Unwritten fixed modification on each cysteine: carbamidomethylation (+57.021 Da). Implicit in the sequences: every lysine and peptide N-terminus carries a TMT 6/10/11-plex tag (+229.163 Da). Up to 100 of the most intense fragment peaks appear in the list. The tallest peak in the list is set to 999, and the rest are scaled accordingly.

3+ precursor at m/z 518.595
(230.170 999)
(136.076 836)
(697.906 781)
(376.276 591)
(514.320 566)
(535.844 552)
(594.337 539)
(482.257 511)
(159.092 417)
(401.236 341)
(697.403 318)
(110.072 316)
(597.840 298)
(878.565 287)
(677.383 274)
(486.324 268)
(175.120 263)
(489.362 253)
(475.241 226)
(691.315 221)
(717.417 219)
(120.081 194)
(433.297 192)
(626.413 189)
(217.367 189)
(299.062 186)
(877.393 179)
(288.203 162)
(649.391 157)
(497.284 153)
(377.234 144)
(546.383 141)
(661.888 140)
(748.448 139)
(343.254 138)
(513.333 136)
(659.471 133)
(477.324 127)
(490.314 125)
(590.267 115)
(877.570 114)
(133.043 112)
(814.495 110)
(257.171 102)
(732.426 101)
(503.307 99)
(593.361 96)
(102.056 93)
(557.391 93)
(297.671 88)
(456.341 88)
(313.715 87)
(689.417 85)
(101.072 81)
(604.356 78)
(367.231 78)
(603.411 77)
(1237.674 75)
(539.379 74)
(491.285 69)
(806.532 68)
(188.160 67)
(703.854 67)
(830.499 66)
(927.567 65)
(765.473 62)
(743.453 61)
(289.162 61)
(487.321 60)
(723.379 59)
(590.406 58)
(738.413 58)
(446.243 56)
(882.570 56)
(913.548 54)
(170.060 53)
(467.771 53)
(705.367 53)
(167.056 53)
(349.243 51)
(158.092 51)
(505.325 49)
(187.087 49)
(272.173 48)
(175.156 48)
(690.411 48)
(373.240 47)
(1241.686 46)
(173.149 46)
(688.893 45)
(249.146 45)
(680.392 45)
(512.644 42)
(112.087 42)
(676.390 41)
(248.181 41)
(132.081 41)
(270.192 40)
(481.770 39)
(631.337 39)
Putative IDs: {"GNLYWTDWNR": 0.99}
PTMs: only the fixed ones; Chemical formula: C69[13C]4H101N18[15N]O19; Theoretical neutral mass: 1552.7626 Da; Share of listed intensity explained: 32%; Backbone bonds with an ion: 8 of 9; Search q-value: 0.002; Order not shown by the fragments: G1-N2
Interpreted peaks: 112.087 is immonium R-NH3, 136.076 is immonium Y, 158.092 is y1-NH3, 159.092 is immonium W, 175.120 is y1, 230.170 is intact tag, 289.162 is y2, 373.240 is a2, 401.236 is b2, 475.241 is y3, 486.324 is a3, 514.320 is b3, 590.267 is y4, 649.391 is a4, 677.383 is b4, 691.315 is y5, 877.393 is y6
Probable co-eluting peptide: LLTCIEPPQPR/3 at m/z 518.30, with 272.173 is y2, 456.341 is b2, 497.284 is y4, 594.337 is y5, 717.417 is b4, 723.379 is y6, 830.499 is b5

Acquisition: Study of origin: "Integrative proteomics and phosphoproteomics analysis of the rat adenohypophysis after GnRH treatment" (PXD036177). The material is from Rattus norvegicus. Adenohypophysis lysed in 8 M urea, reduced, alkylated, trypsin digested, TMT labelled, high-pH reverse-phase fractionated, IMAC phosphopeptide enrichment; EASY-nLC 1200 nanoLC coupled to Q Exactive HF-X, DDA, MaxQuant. Conditions of this sample: material: adenohypophysis; multiplexed conditions: negative control and GnRH (gonadorelin) treated. Proteins were digested with trypsin. Tandem mass spectra were obtained by HCD.